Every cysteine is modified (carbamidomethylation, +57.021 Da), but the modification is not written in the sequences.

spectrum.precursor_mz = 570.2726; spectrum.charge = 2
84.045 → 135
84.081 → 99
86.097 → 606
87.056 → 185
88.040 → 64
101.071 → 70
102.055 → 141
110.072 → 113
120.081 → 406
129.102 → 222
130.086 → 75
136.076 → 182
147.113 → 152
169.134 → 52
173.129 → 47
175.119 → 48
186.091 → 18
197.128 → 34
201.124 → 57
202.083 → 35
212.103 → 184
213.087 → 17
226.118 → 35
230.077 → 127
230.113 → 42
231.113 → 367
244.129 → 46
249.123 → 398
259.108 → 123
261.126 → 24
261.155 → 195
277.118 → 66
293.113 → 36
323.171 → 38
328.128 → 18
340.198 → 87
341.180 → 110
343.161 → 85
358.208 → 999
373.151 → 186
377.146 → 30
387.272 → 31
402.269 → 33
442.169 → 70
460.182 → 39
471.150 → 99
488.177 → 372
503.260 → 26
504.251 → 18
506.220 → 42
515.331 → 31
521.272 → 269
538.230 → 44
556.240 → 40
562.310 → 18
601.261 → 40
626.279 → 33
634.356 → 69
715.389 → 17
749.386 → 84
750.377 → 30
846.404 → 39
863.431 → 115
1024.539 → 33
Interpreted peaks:
m/z 84.05: E-H2O immonium
m/z 84.08: K-NH3 immonium
m/z 86.10: L/I immonium
m/z 87.06: N immonium
m/z 88.04: D immonium
m/z 102.06: a1
m/z 120.08: F immonium
m/z 129.10: y1-H2O
m/z 130.09: y1-NH3
m/z 136.08: Y immonium
m/z 147.11: y1
m/z 202.08: internal-ND-CO
m/z 212.10: internal-PN
m/z 230.08: internal-ND
m/z 244.13: y2-NH3
m/z 249.12: a2
m/z 259.11: b2-H2O
m/z 261.16: y2
m/z 277.12: b2
m/z 340.20: y3-H2O
m/z 341.18: y3-NH3
m/z 343.16: internal-NDL
m/z 358.21: y3
m/z 373.15: b3-H2O
m/z 377.15: internal-FND
m/z 488.18: b4-H2O
m/z 503.26: y4-H2O
m/z 504.25: y4-NH3
m/z 521.27: y4
m/z 601.26: b5-H2O
m/z 634.36: y5
m/z 749.39: y6
m/z 846.40: y7-NH3
m/z 863.43: y7
Rank 1: EFNDLYPNK
Assignment confidence: 99%
PTMs: none
Formula: C52H74N12O17
Monoisotopic mass: 1138.5295 Da
Mass error: +1.0 ppm
Explained intensity: 79%
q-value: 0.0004
Observed mass: 1138.531 Da
Order not shown by the fragments: E1-F2

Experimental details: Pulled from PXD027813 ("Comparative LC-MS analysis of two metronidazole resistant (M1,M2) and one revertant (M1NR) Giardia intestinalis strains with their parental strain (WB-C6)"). Taxonomy: Giardia lamblia ATCC 50803. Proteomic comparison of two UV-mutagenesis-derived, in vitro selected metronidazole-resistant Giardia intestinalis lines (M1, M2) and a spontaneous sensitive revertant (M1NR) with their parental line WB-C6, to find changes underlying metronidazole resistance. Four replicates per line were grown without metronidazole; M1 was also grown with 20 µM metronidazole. Sample details: material: trophozoite cells; medium: TYI-S-33; strain: WB-C6; genotype: parental, metronidazole sensitive. Digest: trypsin. Acquired on Q Exactive Plus with HCD.